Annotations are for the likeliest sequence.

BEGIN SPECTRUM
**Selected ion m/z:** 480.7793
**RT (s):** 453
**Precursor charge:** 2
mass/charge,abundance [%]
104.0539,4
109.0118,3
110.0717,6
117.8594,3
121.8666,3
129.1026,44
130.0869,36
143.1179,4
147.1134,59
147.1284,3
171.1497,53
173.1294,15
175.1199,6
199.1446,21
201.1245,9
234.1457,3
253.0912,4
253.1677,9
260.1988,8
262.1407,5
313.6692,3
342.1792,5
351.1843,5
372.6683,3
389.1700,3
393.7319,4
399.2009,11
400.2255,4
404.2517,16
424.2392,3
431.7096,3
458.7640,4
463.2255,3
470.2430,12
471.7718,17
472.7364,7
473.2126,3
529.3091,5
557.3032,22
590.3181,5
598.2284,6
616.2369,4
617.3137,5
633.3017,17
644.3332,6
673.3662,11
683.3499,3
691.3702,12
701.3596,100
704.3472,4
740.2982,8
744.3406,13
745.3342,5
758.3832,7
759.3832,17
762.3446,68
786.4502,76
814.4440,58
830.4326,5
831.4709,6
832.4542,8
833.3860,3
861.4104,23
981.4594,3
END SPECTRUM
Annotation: 701.3596 -> b7, 786.4502 -> a8, 147.1134 -> y1, 814.4440 -> b8, 129.1026 -> y1-H2O, 130.0869 -> y1-NH3, 557.3032 -> b5, 471.7718 -> precursor-H2O++, 404.2517 -> y4, 691.3702 -> y7, 673.3662 -> a7, 253.1677 -> b2-NH3, 260.1988 -> y2, 644.3332 -> b6, 342.1792 -> b7-H2O++, 590.3181 -> y6, 351.1843 -> b7++, 830.4326 -> y8-NH3, 529.3091 -> a5, 424.2392 -> y8++, 683.3499 -> b7-H2O, 313.6692 -> b6-H2O++
Leading candidate: IRTGESGIK (99%)
Monoisotopic mass: 959.5400 Da; Precursor mass error: +4.2 ppm; Backbone bonds with an ion: 7 of 8; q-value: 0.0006; From protein: Nitrogen regulatory protein P-II (glnK1, Q6M153); Position in protein: 102-110; Organism: Methanococcus maripaludis; Measured neutral mass: 959.544 Da; Order not shown by the fragments: G4-E5

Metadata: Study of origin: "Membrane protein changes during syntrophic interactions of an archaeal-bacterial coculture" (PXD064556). The study's record names Nitratidesulfovibrio vulgaris str. Hildenborough and Methanococcus maripaludis S2. Conditions of this sample: material: whole cells; medium: CCMA medium, anaerobic, 37 °C; time: stationary phase. Digest: trypsin. Acquired on Orbitrap Exploris 480 with HCD.